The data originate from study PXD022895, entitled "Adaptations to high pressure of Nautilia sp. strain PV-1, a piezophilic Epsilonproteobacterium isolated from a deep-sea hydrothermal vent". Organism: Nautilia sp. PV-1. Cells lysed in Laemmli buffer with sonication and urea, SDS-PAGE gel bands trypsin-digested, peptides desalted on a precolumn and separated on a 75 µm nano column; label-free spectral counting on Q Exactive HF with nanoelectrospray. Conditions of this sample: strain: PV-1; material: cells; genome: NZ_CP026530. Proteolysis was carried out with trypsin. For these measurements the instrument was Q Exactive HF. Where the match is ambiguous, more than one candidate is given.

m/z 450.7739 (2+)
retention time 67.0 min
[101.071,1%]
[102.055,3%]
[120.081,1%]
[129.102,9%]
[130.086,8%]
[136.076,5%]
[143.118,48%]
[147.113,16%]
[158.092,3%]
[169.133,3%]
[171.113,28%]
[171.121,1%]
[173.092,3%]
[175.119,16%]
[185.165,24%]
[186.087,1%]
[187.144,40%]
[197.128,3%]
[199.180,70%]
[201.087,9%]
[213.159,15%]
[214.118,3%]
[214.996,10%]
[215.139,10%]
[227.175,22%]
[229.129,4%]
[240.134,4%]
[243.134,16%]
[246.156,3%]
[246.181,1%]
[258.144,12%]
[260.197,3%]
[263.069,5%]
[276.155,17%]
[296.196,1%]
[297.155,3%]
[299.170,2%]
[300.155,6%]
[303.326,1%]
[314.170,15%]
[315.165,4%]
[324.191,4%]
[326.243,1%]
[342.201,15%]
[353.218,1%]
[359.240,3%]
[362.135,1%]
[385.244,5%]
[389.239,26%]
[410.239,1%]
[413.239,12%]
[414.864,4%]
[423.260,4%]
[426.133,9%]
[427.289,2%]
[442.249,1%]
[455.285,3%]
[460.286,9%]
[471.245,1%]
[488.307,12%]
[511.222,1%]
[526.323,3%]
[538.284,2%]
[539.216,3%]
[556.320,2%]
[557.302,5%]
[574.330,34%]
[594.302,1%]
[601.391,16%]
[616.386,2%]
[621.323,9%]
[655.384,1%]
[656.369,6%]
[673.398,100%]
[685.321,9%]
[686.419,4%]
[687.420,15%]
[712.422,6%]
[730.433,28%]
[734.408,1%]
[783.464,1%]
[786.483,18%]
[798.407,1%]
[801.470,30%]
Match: VAELVIEK
Estimated confidence: near certain, 99%
Formula: C41H73N9O13; Calculated mass: 899.5328 Da; Mass error: +0.5 ppm; Explained intensity: 37%; Bond coverage: 7 of 7; Protein: Transcription termination factor Rho (rho, B9L8I1); Precursor neutral mass: 899.533 Da; Order not fixed by the main ion series: none
Explained peaks:
* 102.055 = imm(E)
* 129.102 = y1-18
* 130.086 = y1-17
* 143.118 = a2
* 147.113 = y1
* 171.113 = b2
* 258.144 = y2-18
* 276.155 = y2
* 300.155 = b3
* 314.170 = int(AEL)
* 324.191 = int(ELV-18)
* 342.201 = int(ELV)
* 385.244 = a4
* 389.239 = y3
* 413.239 = b4
* 455.285 = int(ELVI)
* 488.307 = y4
* 601.391 = y5
* 712.422 = y6-18
* 730.433 = y6
* 783.464 = y7-18
* 801.470 = y7
Probably co-isolated: IIVNTLAR [z=2] - y1 175.119, b2 227.175, y2 246.156, b3 326.243, y3 359.240, y4 460.286, y5 574.330, y6 673.398, y7 786.483